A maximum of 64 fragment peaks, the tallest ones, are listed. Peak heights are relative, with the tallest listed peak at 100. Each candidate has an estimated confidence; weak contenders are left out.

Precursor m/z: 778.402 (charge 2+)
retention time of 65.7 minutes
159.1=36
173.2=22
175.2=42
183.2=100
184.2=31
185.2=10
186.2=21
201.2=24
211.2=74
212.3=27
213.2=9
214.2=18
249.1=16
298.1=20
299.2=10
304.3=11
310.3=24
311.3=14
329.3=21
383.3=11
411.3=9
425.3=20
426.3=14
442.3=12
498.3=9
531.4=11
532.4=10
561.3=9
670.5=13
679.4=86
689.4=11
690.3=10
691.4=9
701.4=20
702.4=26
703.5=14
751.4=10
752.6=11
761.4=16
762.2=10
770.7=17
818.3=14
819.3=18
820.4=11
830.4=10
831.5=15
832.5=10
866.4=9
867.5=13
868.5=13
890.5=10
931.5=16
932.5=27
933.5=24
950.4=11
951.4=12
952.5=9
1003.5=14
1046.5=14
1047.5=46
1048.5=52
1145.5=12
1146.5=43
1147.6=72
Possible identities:
- AEPIVDTEGINLER, 99%
Monoisotopic mass: 1554.7890 Da
Matched intensity: 24%
Bond coverage: 10 of 13
Protein match: Uncharacterized protein (SPN3US_0169, G5DER2)
Neutral mass: 1554.789 Da
Residues the ladder does not order: A1-E2, G9-I10, N11-L12
Annotation: 173.2 a2, 175.2 y1, 183.2 b2-H2O, 201.2 b2, 298.1 b3, 304.3 y2, 383.3 a4, 411.3 b4, 531.4 y4, 701.4 y6, 830.4 y7, 931.5 y8, 1046.5 y9, 1145.5 y10

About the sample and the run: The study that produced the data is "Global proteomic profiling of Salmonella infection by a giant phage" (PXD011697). Material from Salmonella phage SPN3US was analysed. Recorded for this sample: material: cells; medium: M9CA medium with glucose. Peptides were generated by digestion with trypsin. Note that the instrument was Orbitrap Fusion Lumos. Expect fragment mass errors of up to 0.5 m/z.